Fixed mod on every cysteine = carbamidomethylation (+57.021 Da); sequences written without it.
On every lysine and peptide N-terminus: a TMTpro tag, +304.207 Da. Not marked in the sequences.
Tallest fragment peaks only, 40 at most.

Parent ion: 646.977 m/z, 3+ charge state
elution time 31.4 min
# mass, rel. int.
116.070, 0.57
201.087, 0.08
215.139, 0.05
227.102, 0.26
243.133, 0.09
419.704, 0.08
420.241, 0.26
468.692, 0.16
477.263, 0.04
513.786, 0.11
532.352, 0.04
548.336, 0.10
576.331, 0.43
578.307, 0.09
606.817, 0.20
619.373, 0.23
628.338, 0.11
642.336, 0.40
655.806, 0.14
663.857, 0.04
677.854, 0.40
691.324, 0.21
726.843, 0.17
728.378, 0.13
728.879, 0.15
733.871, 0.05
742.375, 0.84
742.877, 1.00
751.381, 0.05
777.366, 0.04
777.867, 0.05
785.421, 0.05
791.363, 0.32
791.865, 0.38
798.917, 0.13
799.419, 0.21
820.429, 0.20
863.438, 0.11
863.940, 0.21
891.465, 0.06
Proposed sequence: ARPEAAGS(+79.97)EGAAELEP, firm
Mods: phosphorylation on S8
Formula: C72[13C]7H129N20[15N]2O32P
Monoisotopic mass: 1937.9056 Da
Bonds covered: 6 of 15
From protein: Ski oncogene (SKI, P12755)
Taxon: Homo sapiens
Precursor neutral mass: 1937.909 Da
Peak annotations: 742.88 b13-H3PO4(2+)+i; 742.38 b13-H3PO4(2+); 116.07 y1; 642.34 b11-H3PO4(2+); 677.85 b12-H3PO4(2+); 791.87 b13(2+)+i; 791.36 b13(2+); 227.10 y2-H2O; 863.94 b15-H3PO4(2+)+i; 799.42 b14-H3PO4(2+)+i; 691.32 b11(2+); 606.82 b10-H3PO4(2+); 726.84 b12(2+); 655.81 b10(2+); 798.92 b14-H3PO4(2+); 863.44 b15-H3PO4(2+); 513.79 b8-H3PO4(2+); 578.31 b9-H3PO4(2+); 243.13 internal-EL; 201.09 internal-EA; 215.14 internal-EL-CO; 532.35 b2

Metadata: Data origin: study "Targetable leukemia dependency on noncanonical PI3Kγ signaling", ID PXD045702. The sample originates from Homo sapiens. Recorded for this sample: extract: phosphopeptide enrichment (Fe-NTA). The peptides result from digestion with trypsin. MS instrument: Orbitrap Fusion Lumos | fragmentation: HCD.